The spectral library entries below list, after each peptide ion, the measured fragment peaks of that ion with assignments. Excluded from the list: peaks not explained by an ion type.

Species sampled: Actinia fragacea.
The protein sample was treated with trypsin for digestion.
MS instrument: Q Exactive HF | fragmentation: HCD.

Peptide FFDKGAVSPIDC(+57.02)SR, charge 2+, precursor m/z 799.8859
120.081	30	F immonium
175.119	7	y1
228.135	4	GAV internal
244.130	30	DK internal
262.152	3	y2
267.150	26	a2
295.145	11	b2
372.188	5	DKGA internal
391.198	5	FDK internal
410.171	11	b3
422.182	24	y3
537.207	5	y4
538.264	7	b4
577.277	7	b5-18
595.301	23	y11^2+
638.330	4	a6
652.817	11	y12^2+
666.325	18	b6
726.350	7	y13^2+
737.397	4	a7
747.344	36	y6
765.394	13	b7
790.879	7	precursor-18^2+
834.377	78	y7
852.422	6	b8
933.445	38	y8
1004.482	25	y9
1043.486	4	y10-18
1061.504	100	y10
1189.603	11	y11
1304.627	13	y12
Match confidence: 99%

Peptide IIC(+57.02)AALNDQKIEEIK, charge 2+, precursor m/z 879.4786
129.103	25	y1-18
130.087	15	y1-17
133.043	58	C(cam) immonium
147.113	42	y1
199.181	100	a2
204.080	16	C(+57.02)A-28 internal
227.176	43	b2
232.075	35	C(+57.02)A internal
243.134	7	IE internal
260.197	38	y2
274.122	8	IC(+57.02) internal
303.113	70	C(+57.02)AA internal
345.160	16	IC(+57.02)A internal
371.229	13	y3-18
387.206	53	b3
389.240	13	y3
416.196	47	IC(+57.02)AA internal
458.244	22	b4
500.272	7	y4-18
501.285	14	a5
518.283	24	y4
529.281	41	b5
613.356	6	y5-18
631.366	15	y5
642.364	9	b6
650.858	10	y11^2+
686.378	8	y12^2+
757.883	14	y13-17^2+
759.460	12	y6
766.393	60	y13^2+
822.934	10	y14^2+
823.436	14	y14^2+ iso1
870.496	10	y7-17
887.519	19	y7
1002.547	19	y8
1099.564	8	y9-17
1116.589	55	y9
1212.652	8	y10-17
1229.673	47	y10
1240.666	7	b11
1283.689	6	y11-17
1300.710	43	y11
1371.747	34	y12
1498.754	8	b13
1499.756	9	b13 iso1
1514.747	6	y13-17
1531.776	25	y13
Match confidence: 99%

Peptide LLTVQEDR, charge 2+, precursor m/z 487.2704
101.071	3	Q immonium
102.056	2	E immonium
112.087	1	R-17 immonium
158.093	2	y1-17
173.129	16	TV-28 internal
175.119	24	y1
183.113	3	TV-18 internal
187.145	6	LT-28 internal
197.129	1	LT-18 internal
199.181	62	a2
200.140	5	VQ-28 internal
201.124	6	TV internal
215.139	7	LT internal
227.176	22	b2
228.135	3	VQ internal
258.109	1	QE internal
273.120	2	y2-17
290.146	9	y2
310.213	7	b3-18
323.662	2	y5^2+
328.224	6	b3
329.182	2	TVQ internal
365.180	2	y6-18^2+
419.189	8	y3
421.721	4	y7-18^2+
478.264	2	precursor-18^2+
529.237	4	y4-18
530.220	6	y4-17
547.247	35	y4
646.315	27	y5
729.356	3	y6-18
730.340	3	y6-17
747.363	100	y6
842.435	4	y7-18
860.447	13	y7
Match confidence: 99%

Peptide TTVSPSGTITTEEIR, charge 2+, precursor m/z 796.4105
159.112	1	VS-28 internal
173.128	1	TV-28 internal
175.107	10	a2
175.118	3	y1
185.092	30	b2-18
187.107	13	VS internal
201.123	2	TV internal
203.102	21	b2
254.113	3	SPS-18 internal
270.145	2	TVS-18 internal
272.123	5	SPS internal
284.159	31	b3-18
288.154	2	TVS internal
288.203	8	y2
302.170	5	b3
343.160	3	PSGT internal
361.207	2	a4
371.191	7	b4-18
389.201	13	b4
417.245	2	y3
456.245	2	PSGTI internal
546.285	3	y4
593.308	8	y11-18^2+
602.312	43	y11^2+
636.822	4	y12-18^2+
645.828	13	y12^2+
748.380	20	y6
861.464	14	y7
962.513	8	y8
1019.534	22	y9
1088.549	4	y10-18
1106.566	22	y10
1185.610	6	y11-18
1186.598	3	y11-17
1203.618	100	y11
1272.636	3	y12-18
1290.651	46	y12
1389.716	9	y13
Match confidence: 99%

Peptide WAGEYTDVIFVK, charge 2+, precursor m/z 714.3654
102.056	6	E immonium
120.081	14	F immonium
129.103	14	y1-18
130.087	10	y1-17
136.076	16	Y immonium
147.113	24	y1
159.092	100	W immonium
187.072	10	GE internal
230.129	58	a2
246.182	14	y2
258.109	10	AGE internal
258.124	37	b2
315.145	11	b3
393.250	32	y3
479.213	6	YTDV internal
506.334	21	y4
605.402	12	y5
720.428	12	y6
821.478	22	y7
984.537	33	y8
1113.573	13	y9
1170.604	51	y10
1241.639	28	y11
Match confidence: 99%

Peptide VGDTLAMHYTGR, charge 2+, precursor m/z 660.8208
110.072	7	H immonium
129.103	10	a2
136.076	7	Y immonium
157.098	13	b2
175.119	23	y1
187.145	12	TL-28 internal
215.139	13	TL internal
217.083	9	DT internal
232.141	8	y2
256.093	5	GDT-18 internal
272.124	18	b3
274.104	17	GDT internal
286.176	10	TLA internal
333.189	18	y3
355.161	13	b4-18
373.172	20	b4
382.679	5	y6^2+
387.188	17	GDTL internal
413.202	6	b8^2+
418.200	15	y7^2+
458.261	9	a5
474.740	14	y8^2+
486.257	6	b5
496.252	39	y4
525.264	17	y9^2+
582.777	9	y10^2+
602.283	6	y11-18^2+
611.288	20	y11^2+
633.311	61	y5
651.818	8	precursor-18^2+
764.351	64	y6
835.388	100	y7
948.472	26	y8
1049.518	8	y9
1164.545	6	y10
1221.569	11	y11
Match confidence: 99%